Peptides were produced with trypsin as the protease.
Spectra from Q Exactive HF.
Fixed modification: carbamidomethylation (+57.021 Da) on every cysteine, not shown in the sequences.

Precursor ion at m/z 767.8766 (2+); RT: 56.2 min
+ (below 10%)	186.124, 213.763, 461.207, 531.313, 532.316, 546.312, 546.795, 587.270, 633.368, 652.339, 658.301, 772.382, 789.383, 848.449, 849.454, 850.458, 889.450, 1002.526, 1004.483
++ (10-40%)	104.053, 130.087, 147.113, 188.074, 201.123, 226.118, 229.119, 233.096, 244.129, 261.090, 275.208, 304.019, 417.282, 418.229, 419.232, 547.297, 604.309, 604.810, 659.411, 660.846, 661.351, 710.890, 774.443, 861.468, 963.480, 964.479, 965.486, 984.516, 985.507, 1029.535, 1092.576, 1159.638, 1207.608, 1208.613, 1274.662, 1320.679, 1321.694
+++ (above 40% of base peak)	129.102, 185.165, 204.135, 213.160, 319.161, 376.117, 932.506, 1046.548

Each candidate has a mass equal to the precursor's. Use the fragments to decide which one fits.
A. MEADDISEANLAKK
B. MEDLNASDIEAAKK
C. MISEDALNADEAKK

Answer: B

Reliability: very high
Fragment assignments: 147.113 [y(1)] | 275.208 [y(2)] | 417.282 [y(4)] | 659.411 [y(6)] | 774.443 [y(7)] | 861.468 [y(8)] | 932.506 [y(9)] | 1046.548 [y(10)] | 1159.638 [y(11)] | 1274.662 [y(12)] | 261.090 [b(2)] | 376.117 [b(3)] | 129.102 [y(1)-H2O] | 130.087 [y(1)-NH3] | 233.096 [a(2)] | 104.053 [immonium M]